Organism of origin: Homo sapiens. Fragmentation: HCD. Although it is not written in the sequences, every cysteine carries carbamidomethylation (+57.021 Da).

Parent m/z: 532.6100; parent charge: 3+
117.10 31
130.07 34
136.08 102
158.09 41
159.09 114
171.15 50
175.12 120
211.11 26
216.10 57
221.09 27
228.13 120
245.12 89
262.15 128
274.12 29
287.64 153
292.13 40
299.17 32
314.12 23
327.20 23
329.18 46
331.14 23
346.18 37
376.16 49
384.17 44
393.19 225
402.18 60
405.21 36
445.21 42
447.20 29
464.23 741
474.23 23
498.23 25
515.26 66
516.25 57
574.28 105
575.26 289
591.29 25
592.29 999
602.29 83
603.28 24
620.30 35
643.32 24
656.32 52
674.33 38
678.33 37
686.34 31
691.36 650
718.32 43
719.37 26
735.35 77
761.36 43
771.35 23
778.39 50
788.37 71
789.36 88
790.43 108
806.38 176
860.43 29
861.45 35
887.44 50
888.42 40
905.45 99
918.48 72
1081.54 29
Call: WSQLYGAVVQAMSR - strong
Mods: none | Molecular formula: C71H110N20O20S | Precursor error: +9.7 ppm | Intensity explained: 88% | Cleavages seen: 12 of 13 | Protein's organism: Homo sapiens | Residues whose order the peaks leave open: W1-S2
Identified fragments: 136.08 (imm(Y)); 158.09 (y1-NH3); 159.09 (imm(W)); 175.12 (y1); 216.10 (int. SQ); 221.09 (int. YG); 228.13 (int. VQ); 245.12 (y2-NH3); 262.15 (y2); 274.12 (b2); 287.64 (y5-H2O 2+); 292.13 (int. YGA); 299.17 (int. VQA); 327.20 (int. VVQ); 329.18 (int. SQL); 331.14 (int. QAM); 346.18 (y6 2+); 376.16 (y3-NH3); 384.17 (b3-H2O); 393.19 (y3); 402.18 (b3); 405.21 (int. QLY); 447.20 (y4-NH3); 464.23 (y4); 498.23 (b4-NH3); 515.26 (b4); 574.28 (y5-H2O); 575.26 (y5-NH3); 592.29 (y5); 674.33 (y6-NH3); 678.33 (b5); 691.36 (y6); 718.32 (b6-NH3); 735.35 (b6); 778.39 (a7); 788.37 (b7-H2O); 789.36 (b7-NH3); 790.43 (y7); 806.38 (b7); 887.44 (b8-H2O); 888.42 (b8-NH3); 905.45 (b8); 918.48 (y9); 1081.54 (y10)